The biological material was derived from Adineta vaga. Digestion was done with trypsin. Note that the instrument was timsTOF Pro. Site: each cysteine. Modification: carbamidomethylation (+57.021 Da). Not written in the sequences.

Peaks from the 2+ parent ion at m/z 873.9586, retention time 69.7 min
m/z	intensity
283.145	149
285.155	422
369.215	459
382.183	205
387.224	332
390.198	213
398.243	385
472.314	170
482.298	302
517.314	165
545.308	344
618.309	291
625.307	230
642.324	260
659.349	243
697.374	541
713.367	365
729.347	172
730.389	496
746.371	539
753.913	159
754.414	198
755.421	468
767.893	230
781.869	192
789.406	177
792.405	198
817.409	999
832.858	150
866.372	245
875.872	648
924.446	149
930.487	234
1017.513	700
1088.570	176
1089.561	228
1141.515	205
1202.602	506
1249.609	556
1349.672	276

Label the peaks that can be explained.
390.198 y3 +QDK, 618.309 y5 +DI, 746.371 y6 +Q, 1017.513 y9 +SLA, 1088.570 y10 +A, 1202.602 y11 +N, 1349.672 y12 +F, 285.155 b3 +AVN, 398.243 b4 +L, 545.308 b5 +F, 659.349 b6 +N, 730.389 b7 +A, 817.409 b8 +S, 729.347 y6-17, 642.324 b6-17, 713.367 b7-17, 517.314 a5

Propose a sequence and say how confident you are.
AVNLFNASLAQDIQDK - 99%

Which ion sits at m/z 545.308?
m/z 545.308 is assigned as b5, that is, the first 5 residues (AVNLF), charge 1+.

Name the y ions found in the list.
y3, y5, y6, y9, y10, y11 and y12.

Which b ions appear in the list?
b3, b4, b5, b6, b7 and b8.

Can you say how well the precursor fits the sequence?
m/z (calc) = 873.9547; error = +4.5 ppm.